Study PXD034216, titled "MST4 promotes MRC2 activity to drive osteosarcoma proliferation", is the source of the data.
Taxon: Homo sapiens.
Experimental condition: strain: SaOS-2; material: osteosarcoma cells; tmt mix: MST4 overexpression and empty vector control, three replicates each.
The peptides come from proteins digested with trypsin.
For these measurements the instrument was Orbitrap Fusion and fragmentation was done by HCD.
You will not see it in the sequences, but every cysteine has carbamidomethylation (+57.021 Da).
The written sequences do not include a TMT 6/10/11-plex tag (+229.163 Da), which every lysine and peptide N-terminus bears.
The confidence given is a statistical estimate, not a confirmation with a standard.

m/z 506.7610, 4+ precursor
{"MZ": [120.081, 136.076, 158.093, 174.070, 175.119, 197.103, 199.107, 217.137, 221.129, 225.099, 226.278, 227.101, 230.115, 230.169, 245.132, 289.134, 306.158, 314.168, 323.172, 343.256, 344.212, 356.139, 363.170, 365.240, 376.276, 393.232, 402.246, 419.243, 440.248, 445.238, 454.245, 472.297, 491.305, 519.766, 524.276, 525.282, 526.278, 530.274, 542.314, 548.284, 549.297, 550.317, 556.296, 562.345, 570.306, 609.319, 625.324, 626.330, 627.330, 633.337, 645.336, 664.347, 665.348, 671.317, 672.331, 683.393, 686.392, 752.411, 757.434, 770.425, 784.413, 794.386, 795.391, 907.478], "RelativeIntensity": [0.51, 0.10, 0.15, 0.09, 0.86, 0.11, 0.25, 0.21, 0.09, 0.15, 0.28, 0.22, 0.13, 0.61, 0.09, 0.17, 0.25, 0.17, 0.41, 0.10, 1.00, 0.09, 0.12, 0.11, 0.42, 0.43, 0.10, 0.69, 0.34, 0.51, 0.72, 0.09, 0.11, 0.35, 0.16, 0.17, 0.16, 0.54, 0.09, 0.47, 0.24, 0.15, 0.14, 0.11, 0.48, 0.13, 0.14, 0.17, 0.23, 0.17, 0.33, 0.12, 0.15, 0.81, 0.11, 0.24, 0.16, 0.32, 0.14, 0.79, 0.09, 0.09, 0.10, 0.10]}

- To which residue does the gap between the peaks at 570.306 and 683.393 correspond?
  That is a gap of 113.087, so it matches leucine or isoleucine (L/I) (residue mass 113.084).

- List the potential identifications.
  NPEISHMLNNPELMR (confident, 99%)

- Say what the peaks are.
  175.119 y1 | 306.158 y2 | 419.243 y3 | 548.284 y4 | 645.336 y5 | 323.172 y5++ | 671.317 y11++ | 344.212 b1 | 570.306 b3 | 683.393 b4 | 770.425 b5 | 907.478 b6 | 454.245 b6++ | 519.766 b7++ | 633.337 b9++ | 158.093 y1-NH3 | 289.134 y2-NH3 | 530.274 y4-H2O | 627.330 y5-H2O | 314.168 y5-H2O++ | 752.411 b5-H2O | 445.238 b6-H2O++ | 794.386 b12-H2O++ | 542.314 a3 | 197.103 internal SH-CO | 199.107 internal PE-CO | 217.137 internal ML-CO | 225.099 internal SH | 227.101 internal PE | 245.132 internal ML | 356.139 internal SHM | 230.169 intact tag